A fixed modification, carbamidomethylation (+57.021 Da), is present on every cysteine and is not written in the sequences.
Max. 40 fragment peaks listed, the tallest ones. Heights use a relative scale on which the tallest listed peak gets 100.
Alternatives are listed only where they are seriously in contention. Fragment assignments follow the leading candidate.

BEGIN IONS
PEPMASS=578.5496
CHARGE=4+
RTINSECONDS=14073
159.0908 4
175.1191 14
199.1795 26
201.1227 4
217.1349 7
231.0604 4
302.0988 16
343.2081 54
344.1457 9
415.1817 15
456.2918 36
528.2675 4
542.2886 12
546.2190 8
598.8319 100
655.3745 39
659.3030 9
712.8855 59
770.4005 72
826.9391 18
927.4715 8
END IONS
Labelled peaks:
y_1 +R 175.1191
y_3 +AP 343.2081
y_4 +I 456.2918
y_8 927.4715
y_9²⁺ +R 542.2886
y_10²⁺ +L 598.8319
y_11²⁺ +I 655.3745
y_12²⁺ +D 712.8855
y_13²⁺ +D 770.4005
y_14²⁺ +L 826.9391
b_5 528.2675
b_6 +M 659.3030
a_2 199.1795
DD internal 231.0604
DDA internal 302.0988
LDD internal 344.1457
LDDA internal 415.1817
ID: LLDDAMLDDILRPENMIAPR, probability 0.99
Elemental formula: C99H167N27O32S2
Calculated mass: 2310.1712 Da
Precursor error: -0.8 ppm
Explained intensity: 96%
Bond coverage: 11 of 19
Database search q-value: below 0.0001
Protein: Aspartate ammonia-lyase (aspA, Q88C45)
Observed mass: 2310.169 Da

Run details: Derived from Pseudomonas putida KT2440. Recorded for this sample: strain: PaW85 (KT2440 isogenic); material: whole cells; genotype: wild type; medium: M9 glucose + casamino acids; time: mid-log phase. The digestion used trypsin. Note that the instrument was LTQ Orbitrap XL.